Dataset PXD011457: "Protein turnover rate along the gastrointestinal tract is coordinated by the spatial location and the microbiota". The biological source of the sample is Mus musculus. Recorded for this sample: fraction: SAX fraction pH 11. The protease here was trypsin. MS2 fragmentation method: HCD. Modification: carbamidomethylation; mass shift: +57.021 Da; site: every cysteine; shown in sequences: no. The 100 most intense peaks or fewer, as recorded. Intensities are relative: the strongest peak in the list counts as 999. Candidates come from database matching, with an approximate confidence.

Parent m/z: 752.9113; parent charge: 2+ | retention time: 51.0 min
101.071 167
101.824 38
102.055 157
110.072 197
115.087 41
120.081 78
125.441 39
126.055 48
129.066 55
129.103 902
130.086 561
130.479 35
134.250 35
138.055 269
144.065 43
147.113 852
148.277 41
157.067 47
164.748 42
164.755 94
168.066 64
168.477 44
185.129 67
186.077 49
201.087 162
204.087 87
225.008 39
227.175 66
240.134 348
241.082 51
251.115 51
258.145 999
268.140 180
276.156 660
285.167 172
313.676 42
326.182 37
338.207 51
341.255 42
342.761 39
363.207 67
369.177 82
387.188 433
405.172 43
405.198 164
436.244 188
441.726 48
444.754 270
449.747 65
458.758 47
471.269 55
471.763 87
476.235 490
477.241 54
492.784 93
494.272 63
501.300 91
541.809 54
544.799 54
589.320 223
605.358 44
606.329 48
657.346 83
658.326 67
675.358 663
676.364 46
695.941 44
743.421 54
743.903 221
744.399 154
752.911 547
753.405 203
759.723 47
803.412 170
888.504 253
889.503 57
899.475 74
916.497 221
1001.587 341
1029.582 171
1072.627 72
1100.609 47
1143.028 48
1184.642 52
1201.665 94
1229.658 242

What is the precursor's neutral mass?
1503.808 Da, found by subtracting 1.00728 from the m/z and multiplying the difference by 2.

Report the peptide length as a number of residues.
Peptide length = 12 residues.

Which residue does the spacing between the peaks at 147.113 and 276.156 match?
The difference is 129.043, which corresponds to glutamate (E), residue mass 129.043.

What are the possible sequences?
#1 QRKFDQLLAEEK (0.99)

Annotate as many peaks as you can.
101.071 → a1
102.055 → imm E
120.081 → imm F
129.103 → y1-H2O
130.086 → y1-NH3
147.113 → y1
185.129 → internal LA
201.087 → internal AE
227.175 → internal LL
258.145 → y2-H2O
268.140 → b2-NH3
276.156 → y2
285.167 → b2
387.188 → y3-H2O
405.198 → y3
449.747 → b7-H2O^2
458.758 → b7^2
476.235 → y4
477.241 → y4 iso1
541.809 → b9-H2O^2
589.320 → y5
606.329 → b10-H2O^2
657.346 → b5-H2O
658.326 → b5-NH3
675.358 → b5
676.364 → b5 iso1
743.903 → precursor-H2O^2
744.399 → precursor-H2O^2 iso1
752.911 → precursor^2
803.412 → b6
888.504 → a7
889.503 → a7 iso1
899.475 → b7-NH3
916.497 → b7
1001.587 → a8
1029.582 → b8
1201.665 → a10
1229.658 → b10

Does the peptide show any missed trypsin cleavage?
The missed-cleavage count is 2, with no cut after R2 and K3.